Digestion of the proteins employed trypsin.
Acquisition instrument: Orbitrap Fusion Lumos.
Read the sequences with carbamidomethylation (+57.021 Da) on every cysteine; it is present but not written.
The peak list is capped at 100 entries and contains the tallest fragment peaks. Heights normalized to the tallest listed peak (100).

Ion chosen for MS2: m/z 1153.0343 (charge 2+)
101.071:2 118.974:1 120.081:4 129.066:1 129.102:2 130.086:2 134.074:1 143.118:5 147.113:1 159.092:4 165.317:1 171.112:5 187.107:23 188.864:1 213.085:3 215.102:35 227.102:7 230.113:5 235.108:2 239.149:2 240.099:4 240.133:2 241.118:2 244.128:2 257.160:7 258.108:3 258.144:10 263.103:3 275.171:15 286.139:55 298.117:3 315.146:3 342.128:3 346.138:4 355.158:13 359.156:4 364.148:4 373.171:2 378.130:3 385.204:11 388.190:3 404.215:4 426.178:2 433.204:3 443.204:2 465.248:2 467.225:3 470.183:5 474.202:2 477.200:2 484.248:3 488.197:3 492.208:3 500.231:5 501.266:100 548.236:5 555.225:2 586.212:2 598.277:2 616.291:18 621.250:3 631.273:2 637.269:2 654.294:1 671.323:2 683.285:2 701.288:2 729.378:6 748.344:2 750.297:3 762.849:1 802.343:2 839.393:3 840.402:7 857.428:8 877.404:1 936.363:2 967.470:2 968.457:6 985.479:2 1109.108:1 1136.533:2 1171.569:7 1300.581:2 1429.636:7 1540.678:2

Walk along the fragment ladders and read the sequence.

Precursor neutral mass is 2304.054 Da (m/z 1153.0343, charge state 2+).

y ladder as read from the C-terminus, with water plus a proton (19.018) as the base:
y1 147.113: +128.095 = K
y2 275.171: +128.058 = Q
y3 404.215: +129.044 = E
y4 501.266: +97.051 = P
y5 616.291: +115.025 = D
y6 729.378: +113.087 = L/I
y7 857.428: +128.050 = Q
y8 985.479: +128.051 = Q
y9 1171.569: +186.090 = W
y11 1429.636: +258.067 = a gap consistent with E + E
Subtracting the last y ion from MH+: 875.43 = a gap (residues unknown)

b series, read from the N-terminus, starting from a proton (1.007):
b2 215.102: +214.095 = tentatively D + V, order unknown
b3 286.139: +71.037 = A
b4 385.204: +99.065 = V
b5 500.231: +115.027 = D
b7 748.344: +248.113 = tentatively F + T, order unknown

Given the precursor mass, the b ion at 748.344 and the y ion at 1429.636 break bonds that are 128.09 apart: Q

Result: <gap 214.095>AVD<gap 248.113>Q<gap 258.067>WQQLDPEQK, incomplete where a mass is shown. I and L are not distinguished.

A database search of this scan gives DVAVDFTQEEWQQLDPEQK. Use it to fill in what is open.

DV accounts for the 214.095 gap (calc. 214.095).
FT accounts for the 248.113 gap (calc. 248.116).
EE accounts for the 258.067 gap (calc. 258.085).
Whole peptide: calculated 2304.055 Da, measured 2304.054.

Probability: 99%
What each peak is:
mz,ion
101.071,immonium Q
120.081,immonium F
129.102,y1-H2O
130.086,y1-NH3
143.118,int VA-CO
147.113,y1
159.092,immonium W
171.112,int VA
187.107,a2
213.085,int DP
215.102,b2
227.102,int PE
230.113,int TQ
235.108,int DF-CO
240.099,int QE-H2O
257.160,y2-H2O
258.108,int QE
258.144,a3
263.103,int DF
275.171,y2
286.139,b3
315.146,int WQ
342.128,int DPE
346.138,int DFT-H2O
355.158,int PEQ
359.156,int TQE
364.148,int DFT
385.204,b4
404.215,y3
433.204,int AVDF
443.204,int WQQ
470.183,int DPEQ
484.248,y4-NH3
488.197,int TQEE
492.208,int DFTQ
500.231,b5
501.266,y4
598.277,y5-H2O
616.291,y5
729.378,y6
748.344,b7
840.402,y7-NH3
857.428,y7
967.470,y8-H2O
968.457,y8-NH3
985.479,y8
1171.569,y9
1429.636,y11
1540.678,y12-NH3